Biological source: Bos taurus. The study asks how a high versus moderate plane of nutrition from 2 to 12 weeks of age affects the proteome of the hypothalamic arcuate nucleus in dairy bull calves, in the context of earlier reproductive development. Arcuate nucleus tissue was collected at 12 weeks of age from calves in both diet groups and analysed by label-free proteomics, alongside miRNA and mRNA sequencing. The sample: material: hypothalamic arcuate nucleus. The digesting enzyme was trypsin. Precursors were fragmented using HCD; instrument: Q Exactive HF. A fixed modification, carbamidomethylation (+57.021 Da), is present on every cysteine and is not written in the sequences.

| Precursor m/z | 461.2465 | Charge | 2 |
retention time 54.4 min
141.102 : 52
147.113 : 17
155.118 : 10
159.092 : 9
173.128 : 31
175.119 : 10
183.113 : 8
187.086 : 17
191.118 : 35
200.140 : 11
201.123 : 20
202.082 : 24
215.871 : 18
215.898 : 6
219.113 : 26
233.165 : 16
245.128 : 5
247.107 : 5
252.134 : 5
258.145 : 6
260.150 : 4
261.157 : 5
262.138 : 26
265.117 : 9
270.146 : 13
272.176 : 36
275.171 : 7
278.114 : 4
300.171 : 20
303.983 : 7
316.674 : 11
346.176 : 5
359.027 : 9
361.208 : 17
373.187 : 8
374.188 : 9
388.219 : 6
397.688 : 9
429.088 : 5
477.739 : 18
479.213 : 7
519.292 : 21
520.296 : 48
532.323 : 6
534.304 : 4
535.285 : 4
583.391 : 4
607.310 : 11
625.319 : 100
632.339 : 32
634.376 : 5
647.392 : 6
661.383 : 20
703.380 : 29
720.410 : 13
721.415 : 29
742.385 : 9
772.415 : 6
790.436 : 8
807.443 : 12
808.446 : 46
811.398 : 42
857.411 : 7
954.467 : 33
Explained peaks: 147.113 is y1 +K | 388.219 is y4 +SGP | 535.285 is y5 +F | 632.339 is y6 +P | 316.674 is y6^2 | 703.380 is y7 +A | 219.113 is b2 +AF | 191.118 is a2
Matches: {"AFAPFSGPK": 0.99}
Molecular formula: C45H64N10O11; Calculated monoisotopic mass: 920.4756 Da; Error: +3.1 ppm; Explained intensity: 15%; Protein match: Xaa-Pro dipeptidase (PEPD, A0AAA9U062); Location: 531-539; Order not fixed by the main ion series: A1-F2, S6-P8